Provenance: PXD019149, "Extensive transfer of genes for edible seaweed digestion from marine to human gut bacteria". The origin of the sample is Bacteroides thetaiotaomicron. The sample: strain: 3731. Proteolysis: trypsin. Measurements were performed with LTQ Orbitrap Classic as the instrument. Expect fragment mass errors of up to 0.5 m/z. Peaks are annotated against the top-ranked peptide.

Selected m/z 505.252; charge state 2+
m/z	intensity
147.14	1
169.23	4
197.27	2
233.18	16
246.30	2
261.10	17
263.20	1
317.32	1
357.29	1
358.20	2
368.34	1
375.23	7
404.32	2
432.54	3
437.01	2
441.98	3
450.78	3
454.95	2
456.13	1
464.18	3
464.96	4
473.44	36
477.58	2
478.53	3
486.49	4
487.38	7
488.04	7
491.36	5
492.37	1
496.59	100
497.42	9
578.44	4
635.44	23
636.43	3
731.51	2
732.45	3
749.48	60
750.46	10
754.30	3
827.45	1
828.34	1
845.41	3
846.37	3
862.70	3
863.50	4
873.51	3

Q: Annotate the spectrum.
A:
m/z 246.30: y2+ +VK
m/z 317.32: y3+ +A
m/z 578.44: y6+ +SSS
m/z 635.44: y7+ +G
m/z 749.48: y8+ +N
m/z 862.70: y9+ +L
m/z 261.10: b2+ +M[Oxidation]L
m/z 375.23: b3+ +N
m/z 863.50: b9+
m/z 731.51: y8-H2O+
m/z 732.45: y8-NH3+
m/z 357.29: b3-H2O+
m/z 358.20: b3-NH3+
m/z 233.18: a2+
m/z 496.59: precursor-H2O++
m/z 636.43: y7+ M+1
m/z 750.46: y8+ M+1

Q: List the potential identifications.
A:
#1 M[Oxidation]LNGSSSAVK, probability 99%

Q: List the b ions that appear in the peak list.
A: b2, b3 and b9.